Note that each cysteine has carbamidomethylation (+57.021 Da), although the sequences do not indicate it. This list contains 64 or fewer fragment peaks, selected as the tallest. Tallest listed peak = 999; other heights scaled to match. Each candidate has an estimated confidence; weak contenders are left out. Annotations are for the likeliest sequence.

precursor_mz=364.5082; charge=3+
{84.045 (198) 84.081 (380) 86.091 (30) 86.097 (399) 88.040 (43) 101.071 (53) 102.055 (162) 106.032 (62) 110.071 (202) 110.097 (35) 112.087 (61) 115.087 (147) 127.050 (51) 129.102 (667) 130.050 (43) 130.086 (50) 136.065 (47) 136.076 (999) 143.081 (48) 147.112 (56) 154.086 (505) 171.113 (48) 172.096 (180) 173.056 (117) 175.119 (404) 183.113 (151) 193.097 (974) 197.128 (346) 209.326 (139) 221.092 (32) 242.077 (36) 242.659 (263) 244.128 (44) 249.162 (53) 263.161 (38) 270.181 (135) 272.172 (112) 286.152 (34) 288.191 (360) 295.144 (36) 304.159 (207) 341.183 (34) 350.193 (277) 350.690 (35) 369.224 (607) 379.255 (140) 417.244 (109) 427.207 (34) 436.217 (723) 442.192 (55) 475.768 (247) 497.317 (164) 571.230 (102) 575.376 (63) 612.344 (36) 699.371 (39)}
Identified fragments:
  175.119 y1 +R
  272.172 y2 +P
  369.224 y3 +P
  497.317 y4 +K
  249.162 y4++
  612.344 y5 +D
  350.193 y6++ +S
  436.217 y8++ +GD
  221.092 b2 +GY
  427.207 y8-H2O++
  193.097 a2
  173.056 int(GD)
  244.128 int(DK)
  341.183 int(DKP)
  84.081 Imm-K-NH3
  88.040 Imm-D
  112.087 Imm-R-NH3
  136.076 Imm-Y
Candidate peptides:
1) GYGDSDKPPR | 99%
PTMs: none
Formula: C46H70N14O17
Intensity explained: 48%
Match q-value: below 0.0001
Protein: Alpha/beta hydrolase (RAM_45275, A0A9R0P789)
Species: Amycolatopsis mediterranei
Neutral mass: 1090.503 Da

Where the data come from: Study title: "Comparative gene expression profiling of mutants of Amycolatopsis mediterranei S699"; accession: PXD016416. Biological source: Amycolatopsis mediterranei S699. Recorded for this sample: material: cells. The peptides come from proteins digested with trypsin. Run on Q Exactive.